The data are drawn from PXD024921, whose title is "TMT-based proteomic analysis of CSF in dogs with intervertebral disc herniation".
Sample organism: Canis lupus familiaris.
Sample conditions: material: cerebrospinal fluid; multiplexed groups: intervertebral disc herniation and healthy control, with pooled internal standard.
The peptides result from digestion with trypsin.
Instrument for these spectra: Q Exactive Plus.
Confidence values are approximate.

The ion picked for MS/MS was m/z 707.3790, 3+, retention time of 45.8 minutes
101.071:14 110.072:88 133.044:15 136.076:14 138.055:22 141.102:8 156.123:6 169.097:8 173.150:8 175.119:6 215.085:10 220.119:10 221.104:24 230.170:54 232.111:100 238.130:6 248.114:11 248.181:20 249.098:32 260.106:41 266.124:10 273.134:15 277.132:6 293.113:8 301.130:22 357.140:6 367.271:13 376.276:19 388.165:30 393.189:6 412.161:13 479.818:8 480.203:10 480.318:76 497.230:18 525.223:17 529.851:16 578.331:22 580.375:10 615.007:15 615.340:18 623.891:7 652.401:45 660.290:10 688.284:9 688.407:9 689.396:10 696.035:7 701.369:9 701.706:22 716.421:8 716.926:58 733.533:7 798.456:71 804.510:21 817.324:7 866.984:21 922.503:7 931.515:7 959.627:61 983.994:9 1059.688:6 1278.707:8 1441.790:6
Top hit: C[+57.0215]VQHYEGSTVPEK[+229.1629]K[+229.1629] (prob. 99%)
Mods: carbamidomethylation on C1, a TMT 6/10/11-plex tag on K13 and a TMT 6/10/11-plex tag on K14
Chemical formula: C87[13C]8H152N22[15N]2O28S
Calculated mass: 2119.1138 Da
Intensity explained: 72%
Bond coverage: 11 of 13
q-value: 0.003
Observed mass: 2119.115 Da
Order not fixed by the main ion series: C1-V2, P11-E12
Peak identities:
101.071 14 Q immonium
110.072 88 H immonium
133.044 15 a1
136.076 14 Y immonium
138.055 22 ?
141.102 8 ?
156.123 6 ?
169.097 8 ?
173.150 8 ?
175.119 6 ?
215.085 10 ?
220.119 10 ?
221.104 24 ?
230.170 54 intact tag
232.111 100 a2
238.130 6 QH-28 internal
248.114 11 ?
248.181 20 ?
249.098 32 ?
260.106 41 b2
266.124 10 QH internal
273.134 15 HY-28 internal
277.132 6 ?
293.113 8 YE internal
301.130 22 HY internal
357.140 6 ?
367.271 13 y2^2
376.276 19 y1
388.165 30 b3
393.189 6 ?
412.161 13 ?
479.818 8 ?
480.203 10 ?
480.318 76 y4^2
497.230 18 a4
525.223 17 b4
529.851 16 y5^2
578.331 22 ?
580.375 10 y6^2
615.007 15 ?
615.340 18 ?
623.891 7 y7^2
652.401 45 y8^2
660.290 10 a5
688.284 9 b5
688.407 9 ?
689.396 10 ?
696.035 7 ?
701.369 9 parent-18^3
701.706 22 parent-17^3
716.421 8 ?
716.926 58 y9^2
733.533 7 y2
798.456 71 y10^2
804.510 21 ?
817.324 7 b6
866.984 21 y11^2
922.503 7 y12-17^2
931.515 7 ?
959.627 61 y4
983.994 9 ?
1059.688 6 ?
1278.707 8 ?
1441.790 6 ?